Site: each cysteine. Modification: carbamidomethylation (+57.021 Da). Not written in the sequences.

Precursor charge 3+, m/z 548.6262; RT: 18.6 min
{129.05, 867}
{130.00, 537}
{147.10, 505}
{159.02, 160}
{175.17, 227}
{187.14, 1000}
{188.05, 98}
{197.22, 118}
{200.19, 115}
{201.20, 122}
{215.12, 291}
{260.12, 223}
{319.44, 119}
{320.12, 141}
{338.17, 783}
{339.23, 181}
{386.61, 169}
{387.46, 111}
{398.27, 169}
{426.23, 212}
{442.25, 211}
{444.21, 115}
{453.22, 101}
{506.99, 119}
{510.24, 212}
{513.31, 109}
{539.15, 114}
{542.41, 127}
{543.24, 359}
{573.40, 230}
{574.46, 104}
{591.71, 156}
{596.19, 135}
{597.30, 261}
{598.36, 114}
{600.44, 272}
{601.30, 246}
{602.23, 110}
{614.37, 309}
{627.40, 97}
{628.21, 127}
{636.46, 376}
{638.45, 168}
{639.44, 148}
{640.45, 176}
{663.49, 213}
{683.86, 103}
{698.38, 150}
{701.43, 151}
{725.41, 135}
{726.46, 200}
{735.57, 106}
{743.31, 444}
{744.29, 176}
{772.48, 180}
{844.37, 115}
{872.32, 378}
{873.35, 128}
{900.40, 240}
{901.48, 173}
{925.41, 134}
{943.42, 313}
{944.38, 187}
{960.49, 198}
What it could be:
1) ERQEAEEAKEALLK	near certain, 99%
Modified residues: none | Chemical formula: C69H118N20O26 | Precursor mass error: +2.5 ppm | Explained intensity: 47% | Cleavages seen: 10 of 13 | Taxon: Sus scrofa | Precursor neutral mass: 1642.857 Da | Stretches of unproven order: E1-E4
Fragment matches: 147.10 y1 | 260.12 y2 | 187.14 y3^2+ | 444.21 y4 | 573.40 y5 | 701.43 y6 | 772.48 y7 | 543.24 b4 | 614.37 b5 | 743.31 b6 | 872.32 b7 | 943.42 b8 | 636.46 b11^2+ | 129.05 y1-H2O | 597.30 b5-NH3 | 925.41 b8-H2O | 627.40 b11-H2O^2+ | 683.86 b12-H2O^2+ | 574.46 y5 isotope | 598.36 b5-NH3 isotope | 744.29 b6 isotope | 873.35 b7 isotope | 944.38 b8 isotope

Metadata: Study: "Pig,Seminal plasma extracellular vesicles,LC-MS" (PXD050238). The sample is from Sus scrofa domesticus. Extracellular vesicles isolated from seminal plasma by differential ultracentrifugation and 0.22 µm filtration; lysed in 8 M urea, reduced, alkylated, trypsin-digested by FASP; C18 nano-LC with 12-step separation on Orbitrap Fusion, data-dependent MS/MS. Sample details: strain: Yorkshire; material: seminal plasma extracellular vesicles; extract: ultracentrifugation-isolated vesicles, urea lysis, FASP trypsin digest. The proteins were cleaved with trypsin. The mass spectrometer used was Orbitrap Fusion, with HCD as the fragmentation method. Fragment m/z values are accurate only to about 0.5.